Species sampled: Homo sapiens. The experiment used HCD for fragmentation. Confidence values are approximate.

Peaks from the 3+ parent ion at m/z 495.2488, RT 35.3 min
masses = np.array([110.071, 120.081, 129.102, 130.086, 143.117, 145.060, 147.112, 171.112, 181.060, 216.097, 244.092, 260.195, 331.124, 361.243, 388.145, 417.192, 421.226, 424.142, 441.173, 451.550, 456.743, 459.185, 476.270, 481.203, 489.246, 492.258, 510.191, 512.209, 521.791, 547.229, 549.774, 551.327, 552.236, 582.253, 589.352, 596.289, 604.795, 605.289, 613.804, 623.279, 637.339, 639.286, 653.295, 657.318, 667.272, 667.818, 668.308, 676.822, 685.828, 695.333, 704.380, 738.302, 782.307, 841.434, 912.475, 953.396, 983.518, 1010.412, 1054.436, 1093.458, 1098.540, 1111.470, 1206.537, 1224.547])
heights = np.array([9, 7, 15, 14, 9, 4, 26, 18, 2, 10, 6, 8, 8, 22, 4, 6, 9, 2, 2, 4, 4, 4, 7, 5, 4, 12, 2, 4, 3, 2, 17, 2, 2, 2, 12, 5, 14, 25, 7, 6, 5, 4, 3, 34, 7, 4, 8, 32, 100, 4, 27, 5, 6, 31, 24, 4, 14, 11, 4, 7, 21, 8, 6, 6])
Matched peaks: 147.112 [y1 +K], 260.195 [y2 +L], 361.243 [y3 +T], 476.270 [y4 +D], 589.352 [y5 +L], 704.380 [y6 +D], 841.434 [y7 +H], 421.226 [y7^2], 912.475 [y8 +A], 456.743 [y8^2], 983.518 [y9 +A], 492.258 [y9^2], 1098.540 [y10 +D], 549.774 [y10^2], 613.804 [y11^2 +Q], 657.318 [y12^2 +S], 685.828 [y13^2 +G], 171.112 [b2 +LG], 1224.547 [b12], 129.102 [y1-H2O], 130.086 [y1-NH3], 604.795 [y11-H2O^2], 605.289 [y11-NH3^2], 676.822 [y13-H2O^2], 1206.537 [b12-H2O], 143.117 [a2], 489.246 [parent-H2O^3], 145.060 [int(GS)], 216.097 [int(SQ)], 244.092 [int(QD)], 331.124 [int(SQD)], 388.145 [int(GSQD)], 481.203 [int(HDLD)], 110.071 [imm(H)]
First choice: LGSQDAAHDLDTLK
ID confidence: near certain
Other candidates: none found
Molecular formula: C62H102N18O24; Calculated monoisotopic mass: 1482.7314 Da; Intensity explained: 81%; Cleavages seen: 13 of 13; Taxon: Homo sapiens; Observed mass: 1482.725 Da